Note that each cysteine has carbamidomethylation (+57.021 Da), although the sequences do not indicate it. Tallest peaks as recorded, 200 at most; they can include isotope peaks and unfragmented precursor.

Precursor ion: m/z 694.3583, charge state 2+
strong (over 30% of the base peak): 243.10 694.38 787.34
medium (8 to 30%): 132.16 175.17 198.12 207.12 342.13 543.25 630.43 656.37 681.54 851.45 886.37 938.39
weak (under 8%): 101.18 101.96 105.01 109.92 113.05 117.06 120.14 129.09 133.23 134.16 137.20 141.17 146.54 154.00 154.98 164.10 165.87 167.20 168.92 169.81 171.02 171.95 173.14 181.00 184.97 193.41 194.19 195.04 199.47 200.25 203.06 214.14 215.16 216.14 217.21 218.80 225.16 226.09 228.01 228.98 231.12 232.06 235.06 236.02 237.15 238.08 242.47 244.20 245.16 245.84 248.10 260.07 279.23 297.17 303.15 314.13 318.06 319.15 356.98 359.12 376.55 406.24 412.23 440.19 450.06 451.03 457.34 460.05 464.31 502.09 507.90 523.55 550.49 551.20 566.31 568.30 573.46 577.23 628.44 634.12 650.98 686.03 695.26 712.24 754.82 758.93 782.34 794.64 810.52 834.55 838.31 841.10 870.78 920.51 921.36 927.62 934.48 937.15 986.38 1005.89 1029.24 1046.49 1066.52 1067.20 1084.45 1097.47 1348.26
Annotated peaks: 175.17 y1 +R, 303.15 y2 +Q, 440.19 y3 +H, 568.30 y4 +Q, 681.54 y5 +I, 851.45 y7 +GL, 938.39 y8 +S, 1066.52 y9 +Q, 650.98 y11 2+ +FS, 235.06 b2 +SF, 450.06 b4 +SQ, 543.25 b10 2+, 551.20 y4-NH3, 207.12 a2, 120.14 Imm-F
Best candidate: SFSQSGLIQHQR
Probability: 99%
Competing matches: nothing close
Formula: C59H94N20O19
Monoisotopic mass: 1386.7004 Da
Precursor mass error: +1.2 ppm
Intensity explained: 20%
Observed mass: 1386.702 Da

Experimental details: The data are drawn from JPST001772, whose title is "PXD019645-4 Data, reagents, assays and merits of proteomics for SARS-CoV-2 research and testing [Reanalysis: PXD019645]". Proteolytic enzyme: trypsin. For these measurements the instrument was Orbitrap Fusion Lumos. Fragments were measured at unit resolution, so match them within 0.5 m/z.